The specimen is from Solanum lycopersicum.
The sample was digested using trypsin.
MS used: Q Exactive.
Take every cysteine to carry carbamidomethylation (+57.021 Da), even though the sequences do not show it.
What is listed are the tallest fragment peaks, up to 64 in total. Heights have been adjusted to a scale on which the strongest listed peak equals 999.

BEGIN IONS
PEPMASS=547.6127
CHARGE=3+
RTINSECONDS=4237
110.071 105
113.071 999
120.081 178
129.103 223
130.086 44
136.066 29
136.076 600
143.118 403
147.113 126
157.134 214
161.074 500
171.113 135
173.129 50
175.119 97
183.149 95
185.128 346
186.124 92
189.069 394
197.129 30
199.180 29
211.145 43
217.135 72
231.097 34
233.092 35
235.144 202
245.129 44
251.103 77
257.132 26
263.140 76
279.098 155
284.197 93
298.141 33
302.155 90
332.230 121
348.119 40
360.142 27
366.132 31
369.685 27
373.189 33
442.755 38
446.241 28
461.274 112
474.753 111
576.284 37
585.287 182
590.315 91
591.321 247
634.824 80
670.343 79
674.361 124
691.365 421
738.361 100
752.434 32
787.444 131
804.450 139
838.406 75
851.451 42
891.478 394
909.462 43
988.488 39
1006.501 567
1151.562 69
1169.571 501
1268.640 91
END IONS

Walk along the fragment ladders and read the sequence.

From precursor m/z 547.6127 and charge 3+, the neutral mass comes to 1639.816 Da.

y series read C-terminus first; origin at water plus a proton (19.018):
y1 147.113: +128.095 = K
y3 332.230: +185.117 = a gap (could be G + K, in either order)
y4 461.274: +129.044 = E
y5 590.315: +129.041 = E
y6 691.365: +101.050 = T
y7 804.450: +113.085 = L/I
y8 891.478: +87.028 = S
y9 1006.501: +115.023 = D
y10 1169.571: +163.070 = Y
y11 1268.640: +99.069 = V
Between the last y ion and the whole peptide (MH+): 372.18 = a stretch that the mass alone does not identify

With a proton (1.007) as the starting point, the b ladder from the N-terminus reads:
b2 189.069: +188.062 = a gap (could be G + M, or S + T, in either order)
b3 302.155: +113.086 = L/I
b4 373.189: +71.034 = A

That gives <gap 188.062>LAVYDSLTEE<gap 185.117>K; these steps do not settle the rest. Read L as L or I.

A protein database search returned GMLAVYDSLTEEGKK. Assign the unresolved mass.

188.062: GM, 188.062 by calculation
185.117: GK, 185.116 by calculation
Calculated mass 1639.813 Da; observed 1639.816 Da.

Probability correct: 99%
Peak labels:
129.103 y1-H2O
130.086 y1-NH3
136.076 Y immonium
143.118 internal AV-CO
147.113 y1
157.134 internal LA-CO
161.074 a2
171.113 internal AV
185.128 internal LA
186.124 internal GK
189.069 b2
231.097 internal TE
235.144 internal VY-CO
251.103 internal YD-CO
263.140 internal VY
279.098 internal YD
284.197 internal LAV
302.155 b3
332.230 y3
348.119 internal YDS-H2O
360.142 internal TEE
366.132 internal YDS
373.189 b4
446.241 y8^2
461.274 y4
576.284 y10-H2O^2
585.287 y10^2
590.315 y5
634.824 y11^2
670.343 y12^2
691.365 y6
804.450 y7
891.478 y8
988.488 y9-H2O
1006.501 y9
1151.562 y10-H2O
1169.571 y10
1268.640 y11